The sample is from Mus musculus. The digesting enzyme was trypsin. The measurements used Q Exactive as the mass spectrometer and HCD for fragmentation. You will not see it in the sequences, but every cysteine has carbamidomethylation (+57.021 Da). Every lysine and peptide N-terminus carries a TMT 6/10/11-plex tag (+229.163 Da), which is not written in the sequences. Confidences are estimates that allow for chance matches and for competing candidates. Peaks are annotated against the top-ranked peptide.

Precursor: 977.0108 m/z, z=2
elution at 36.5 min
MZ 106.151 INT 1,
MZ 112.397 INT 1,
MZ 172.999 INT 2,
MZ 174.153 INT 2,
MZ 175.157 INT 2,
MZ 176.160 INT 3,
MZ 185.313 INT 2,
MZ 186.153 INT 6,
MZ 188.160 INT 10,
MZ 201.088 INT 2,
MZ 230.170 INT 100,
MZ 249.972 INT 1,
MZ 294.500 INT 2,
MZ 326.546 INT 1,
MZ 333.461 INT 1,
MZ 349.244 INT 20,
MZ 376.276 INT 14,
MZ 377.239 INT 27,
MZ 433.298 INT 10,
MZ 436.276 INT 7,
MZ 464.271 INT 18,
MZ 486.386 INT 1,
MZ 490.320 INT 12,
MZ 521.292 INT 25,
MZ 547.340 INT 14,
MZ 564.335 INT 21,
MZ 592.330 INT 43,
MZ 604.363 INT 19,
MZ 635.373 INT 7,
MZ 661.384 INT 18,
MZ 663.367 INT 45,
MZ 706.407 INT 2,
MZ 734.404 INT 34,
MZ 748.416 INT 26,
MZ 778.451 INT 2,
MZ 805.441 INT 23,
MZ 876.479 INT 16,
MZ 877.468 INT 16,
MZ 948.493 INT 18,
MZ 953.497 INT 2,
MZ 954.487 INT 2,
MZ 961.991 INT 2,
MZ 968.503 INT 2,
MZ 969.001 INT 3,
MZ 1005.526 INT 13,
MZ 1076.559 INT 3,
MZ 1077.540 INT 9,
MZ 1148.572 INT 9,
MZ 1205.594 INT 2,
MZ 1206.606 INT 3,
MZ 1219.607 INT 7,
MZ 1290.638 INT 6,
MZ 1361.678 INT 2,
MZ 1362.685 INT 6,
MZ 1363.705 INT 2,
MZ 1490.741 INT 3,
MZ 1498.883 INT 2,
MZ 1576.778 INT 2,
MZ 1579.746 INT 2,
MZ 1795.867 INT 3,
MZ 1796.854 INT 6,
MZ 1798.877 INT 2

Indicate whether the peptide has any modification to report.
No, there is none to report.

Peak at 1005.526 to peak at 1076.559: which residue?
The match is alanine (A): gap 71.033, residue mass 71.037.

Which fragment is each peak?
y1 +K 376.276
y2 +G 433.298
y3 +G 490.320
y4 +G 547.340
y5 +G 604.363
y6 +G 661.384
y7 +S 748.416
y9 +AE 948.493
y10 +E 1077.540
y11 +A 1148.572
y12 +A 1219.607
y14 +AA 1361.678
y17 +SGA 1576.778
b1 +F 377.239
b2 +S 464.271
b3 +G 521.292
b4 +A 592.330
b5 +A 663.367
b6 +A 734.404
b7 +A 805.441
b8 +A 876.479
b9 +E 1005.526
b10 +A 1076.559
b11 +E 1205.594
a1 349.244
a2 436.276
a4 564.335
a5 635.373
a6 706.407
prec-17^2+ 968.503
int AE 201.088
tag ion 230.170
prec-17^2+ M+1 969.001
b11 M+1 1206.606

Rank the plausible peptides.
FSGAAAAAEAESGGGGGK - high

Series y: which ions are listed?
y1, y2, y3, y4, y5, y6, y7, y9, y10, y11, y12, y14 and y17.